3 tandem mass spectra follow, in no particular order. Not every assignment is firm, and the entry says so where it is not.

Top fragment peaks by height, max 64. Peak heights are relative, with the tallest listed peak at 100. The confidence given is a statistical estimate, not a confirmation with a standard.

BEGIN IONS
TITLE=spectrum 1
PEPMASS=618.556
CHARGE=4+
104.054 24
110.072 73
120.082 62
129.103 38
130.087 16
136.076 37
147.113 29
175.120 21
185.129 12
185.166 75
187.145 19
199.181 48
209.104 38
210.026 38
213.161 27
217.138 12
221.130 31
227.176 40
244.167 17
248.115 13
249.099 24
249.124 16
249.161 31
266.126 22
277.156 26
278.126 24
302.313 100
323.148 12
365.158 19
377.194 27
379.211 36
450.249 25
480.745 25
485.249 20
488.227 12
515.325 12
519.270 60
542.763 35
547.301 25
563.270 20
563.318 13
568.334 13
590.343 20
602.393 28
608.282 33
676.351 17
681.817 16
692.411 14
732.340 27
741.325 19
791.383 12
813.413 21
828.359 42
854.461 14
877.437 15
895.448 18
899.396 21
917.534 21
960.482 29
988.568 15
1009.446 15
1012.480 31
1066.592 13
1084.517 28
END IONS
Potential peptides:
  VLGQHQMTITFMN(deam)DNTAHRQK, 0.98
Elemental formula: C104H167N33O33S2; Bond coverage: 11 of 20; Species: Bos taurus
Peak labels:
* 185.166 = a2
* 110.072 = H immonium
* 120.082 = F immonium
* 129.103 = y1-H2O
* 542.763 = y9²⁺
* 608.282 = y10²⁺
* 147.113 = y1
* 1084.517 = y9
* 732.340 = y12²⁺
* 213.161 = b2
* 104.054 = M immonium
* 485.249 = y8²⁺
* 895.448 = b8
* 130.087 = y1-NH3
* 681.817 = y11²⁺
* 877.437 = b8-H2O
* 854.461 = y7
* 568.334 = y4
* 323.148 = internal-GQH
* 791.383 = y20³⁺

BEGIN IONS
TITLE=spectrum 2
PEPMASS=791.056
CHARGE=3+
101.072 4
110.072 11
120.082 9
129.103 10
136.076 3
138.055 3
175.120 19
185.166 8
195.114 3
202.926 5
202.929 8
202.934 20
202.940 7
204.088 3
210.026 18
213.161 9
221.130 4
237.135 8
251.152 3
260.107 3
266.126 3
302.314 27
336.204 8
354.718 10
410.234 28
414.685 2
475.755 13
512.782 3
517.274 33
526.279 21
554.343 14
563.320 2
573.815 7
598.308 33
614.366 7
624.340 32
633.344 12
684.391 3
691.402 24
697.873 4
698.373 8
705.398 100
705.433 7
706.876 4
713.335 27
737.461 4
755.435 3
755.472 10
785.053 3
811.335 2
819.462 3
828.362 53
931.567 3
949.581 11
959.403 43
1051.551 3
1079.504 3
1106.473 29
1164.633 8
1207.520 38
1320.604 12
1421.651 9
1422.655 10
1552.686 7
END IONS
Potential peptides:
  RVLGQHQMTITFMN(deam)DNTAHR, 0.99
Elemental formula: C99H159N33O31S2; Bond coverage: 12 of 19; Species: Bos taurus
Peak labels:
* 828.362 = y7
* 959.403 = y8
* 1207.520 = y10
* 517.274 = b9-H2O²⁺
* 598.308 = y5
* 624.340 = b11-H2O²⁺
* 1106.473 = y9
* 410.234 = b7²⁺
* 713.335 = y6
* 691.402 = b6
* 526.279 = b9²⁺
* 175.120 = y1
* 554.343 = b5
* 475.755 = b8²⁺
* 633.344 = b11²⁺
* 1320.604 = y11
* 110.072 = H immonium
* 1422.655 = y12 13C
* 213.161 = internal-VL
* 1421.651 = y12
* 120.082 = F immonium
* 698.373 = b12-NH3²⁺
* 185.166 = internal-VL-CO
* 1164.633 = b10
* 573.815 = b10-H2O²⁺
* 1552.686 = y13
* 101.072 = Q immonium
* 706.876 = b12²⁺
* 697.873 = b12-H2O²⁺
* 266.126 = internal-QH
* 260.107 = internal-QM
* 1051.551 = b9
* 785.053 = parent-H2O³⁺
* 819.462 = b7
* 811.335 = y7-NH3
* 414.685 = y7²⁺

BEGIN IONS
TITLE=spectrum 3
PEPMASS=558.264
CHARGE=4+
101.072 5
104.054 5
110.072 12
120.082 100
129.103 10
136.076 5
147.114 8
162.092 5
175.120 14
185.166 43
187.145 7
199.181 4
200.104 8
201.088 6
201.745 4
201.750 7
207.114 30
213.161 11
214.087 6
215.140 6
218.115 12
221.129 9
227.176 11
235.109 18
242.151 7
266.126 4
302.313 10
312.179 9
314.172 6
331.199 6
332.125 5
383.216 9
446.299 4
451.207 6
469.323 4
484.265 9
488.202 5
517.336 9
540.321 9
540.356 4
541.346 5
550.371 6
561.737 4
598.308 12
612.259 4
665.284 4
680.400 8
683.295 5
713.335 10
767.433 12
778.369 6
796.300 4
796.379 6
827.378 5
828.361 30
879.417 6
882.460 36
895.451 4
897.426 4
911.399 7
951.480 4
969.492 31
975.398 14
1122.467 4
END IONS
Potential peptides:
  VLGQHQMTITFM(ox)NDNTAHR, 0.80
  VLGQHQM(ox)TITFMNDNTAHR, 0.05
Localization is not certain.
Species: Bos taurus
Peak labels (best match):
* 120.082 = F immonium
* 185.166 = a2
* 175.120 = y1
* 110.072 = H immonium
* 598.308 = y5
* 213.161 = b2
* 713.335 = y6
* 484.265 = y4
* 312.179 = y2
* 383.216 = y3
* 451.207 = internal-GQHQ
* 827.378 = y7
* 162.092 = y4³⁺
* 101.072 = Q immonium
* 104.054 = M immonium
* 895.451 = b8

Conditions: The sample was obtained from Bos taurus. Experimental condition: material: in vitro matured oocytes (pool of 200). The protease used was trypsin. Instrument: Q Exactive.